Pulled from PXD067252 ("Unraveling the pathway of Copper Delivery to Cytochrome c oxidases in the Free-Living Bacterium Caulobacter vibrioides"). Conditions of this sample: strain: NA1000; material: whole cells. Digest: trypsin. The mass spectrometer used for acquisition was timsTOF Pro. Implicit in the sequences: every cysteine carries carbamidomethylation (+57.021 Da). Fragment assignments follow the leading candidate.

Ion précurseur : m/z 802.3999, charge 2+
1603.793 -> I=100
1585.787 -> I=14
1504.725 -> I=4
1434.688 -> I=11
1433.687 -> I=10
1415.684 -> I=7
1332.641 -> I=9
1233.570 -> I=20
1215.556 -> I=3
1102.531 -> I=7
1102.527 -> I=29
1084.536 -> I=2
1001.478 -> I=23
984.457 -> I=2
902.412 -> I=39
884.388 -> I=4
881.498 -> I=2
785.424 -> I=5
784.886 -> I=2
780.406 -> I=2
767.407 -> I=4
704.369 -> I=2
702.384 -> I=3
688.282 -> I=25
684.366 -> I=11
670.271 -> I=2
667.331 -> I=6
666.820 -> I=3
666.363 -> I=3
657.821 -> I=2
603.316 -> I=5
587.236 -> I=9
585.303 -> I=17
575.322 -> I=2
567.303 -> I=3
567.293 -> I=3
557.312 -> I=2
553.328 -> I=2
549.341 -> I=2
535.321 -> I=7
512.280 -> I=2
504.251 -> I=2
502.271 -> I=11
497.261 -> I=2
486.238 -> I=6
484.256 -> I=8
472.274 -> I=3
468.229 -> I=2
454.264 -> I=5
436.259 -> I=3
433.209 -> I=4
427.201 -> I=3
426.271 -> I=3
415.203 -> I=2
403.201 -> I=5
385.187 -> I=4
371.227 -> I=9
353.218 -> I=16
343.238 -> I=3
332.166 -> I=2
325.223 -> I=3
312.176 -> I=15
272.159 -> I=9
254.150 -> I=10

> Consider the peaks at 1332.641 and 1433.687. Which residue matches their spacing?
With a residue mass of 101.048, threonine (T) matches the gap of 101.046.

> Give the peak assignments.
312.176 y2 +HR, 427.201 y3 +D, 587.236 y4 +C, 688.282 y5 +T, 902.412 y7 +TL, 1001.478 y8 +V, 1102.531 y9 +T, 1233.570 y10 +M, 1332.641 y11 +V, 666.820 y11++, 1433.687 y12 +T, 1504.725 y13 +A, 272.159 b3 +VAT, 371.227 b4 +V, 502.271 b5 +M, 603.316 b6 +T, 702.384 b7 +V, 670.271 y5-H2O, 984.457 y8-NH3, 1215.556 y10-H2O, 657.821 y11-H2O++, 1415.684 y12-H2O, 254.150 b3-H2O, 353.218 b4-H2O, 484.256 b5-H2O, 585.303 b6-H2O, 684.366 b7-H2O, 785.424 b8-H2O, 575.322 a6, 1603.793 prec, 332.166 int(TVM), 403.201 int(ATVM), 433.209 int(TVMT), 1434.688 y12 13C

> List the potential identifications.
VATVMTVTLTCDHR [secure]

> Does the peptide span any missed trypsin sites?
Missed sites: 0.

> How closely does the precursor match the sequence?
A theoretical m/z of 802.4002 puts the error at -0.3 ppm.

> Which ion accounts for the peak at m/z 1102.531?
You are looking at y9 at m/z 1102.531, which corresponds to the last 9 residues (TVTLTCDHR), charge 1+.

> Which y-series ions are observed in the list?
y2, y3, y4, y5, y7, y8, y9, y10, y11, y12 and y13.